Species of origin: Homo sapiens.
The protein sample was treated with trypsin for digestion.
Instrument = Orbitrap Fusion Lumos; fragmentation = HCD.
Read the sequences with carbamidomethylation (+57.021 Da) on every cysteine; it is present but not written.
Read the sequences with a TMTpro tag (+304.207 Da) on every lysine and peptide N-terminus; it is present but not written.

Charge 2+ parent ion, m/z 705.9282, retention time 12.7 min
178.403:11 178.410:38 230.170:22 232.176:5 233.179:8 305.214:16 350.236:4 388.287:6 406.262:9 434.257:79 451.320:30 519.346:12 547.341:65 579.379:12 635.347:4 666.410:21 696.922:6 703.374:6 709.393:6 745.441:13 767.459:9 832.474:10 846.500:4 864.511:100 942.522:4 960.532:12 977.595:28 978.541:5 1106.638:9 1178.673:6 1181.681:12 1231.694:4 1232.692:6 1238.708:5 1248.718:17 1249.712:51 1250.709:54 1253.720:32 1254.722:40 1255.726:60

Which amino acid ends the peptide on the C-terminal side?
Lysine (K).

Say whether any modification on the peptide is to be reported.
No, there is none to report.

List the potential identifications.
ELPTSQK
Confidence: high
Lower-ranked matches: n/a

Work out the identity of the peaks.
tag ion at 305.214, a1 at 406.262, b1 at 434.257, y1 at 451.320, a2 at 519.346, b2 at 547.341, y2 at 579.379, y3 at 666.410, precursor-H2O²⁺ at 696.922, b4 at 745.441, y4 at 767.459, b5 at 832.474, y5-H2O at 846.500, y5 at 864.511, b6-H2O at 942.522, b6 at 960.532, y6 at 977.595

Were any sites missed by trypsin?
None were missed.